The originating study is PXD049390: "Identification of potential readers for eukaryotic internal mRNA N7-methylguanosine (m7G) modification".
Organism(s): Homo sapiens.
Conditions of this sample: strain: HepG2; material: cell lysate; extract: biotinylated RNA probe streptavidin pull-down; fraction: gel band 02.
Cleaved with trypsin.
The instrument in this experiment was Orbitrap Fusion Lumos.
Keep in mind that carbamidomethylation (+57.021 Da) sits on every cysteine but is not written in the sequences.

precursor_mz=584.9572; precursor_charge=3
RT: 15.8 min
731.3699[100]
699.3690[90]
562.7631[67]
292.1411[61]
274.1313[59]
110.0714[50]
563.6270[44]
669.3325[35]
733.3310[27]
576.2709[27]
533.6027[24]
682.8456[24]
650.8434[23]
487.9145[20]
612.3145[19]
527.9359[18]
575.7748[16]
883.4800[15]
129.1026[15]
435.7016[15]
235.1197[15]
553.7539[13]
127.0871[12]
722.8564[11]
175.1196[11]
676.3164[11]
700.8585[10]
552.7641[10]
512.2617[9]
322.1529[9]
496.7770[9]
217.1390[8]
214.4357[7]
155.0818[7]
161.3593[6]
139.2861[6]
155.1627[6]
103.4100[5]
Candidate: GPHPPGGLLGHGPQEM[+15.9949]R
Confidence: 0.99
Elemental formula: C75H117N25O22S
Monoisotopic mass: 1751.8526 Da
Precursor mass error: -1.6 ppm
Bond coverage: 8 of 16
Protein's organism: Homo sapiens
Order not fixed by the main ion series: G1-P2, P5-G10, P13-E15
Assignments: y1 (175.1196), y2 (322.1529), y5 (676.3164), y6 (733.3310), y7++ (435.7016), y13++ (682.8456), y14++ (731.3699), y14+++ (487.9145), y15+++ (533.6027), b2 (155.0818), b3 (292.1411), b10 (883.4800), y5-CH4SO (612.3145), y6-CH4SO (669.3325), y13-CH4SO++ (650.8434), y14-CH4SO++ (699.3690), y14-NH3++ (722.8564), b3-H2O (274.1313), a2 (127.0871), prec-CH4SO+++ (563.6270), internal-PH (235.1197), imm H (110.0714)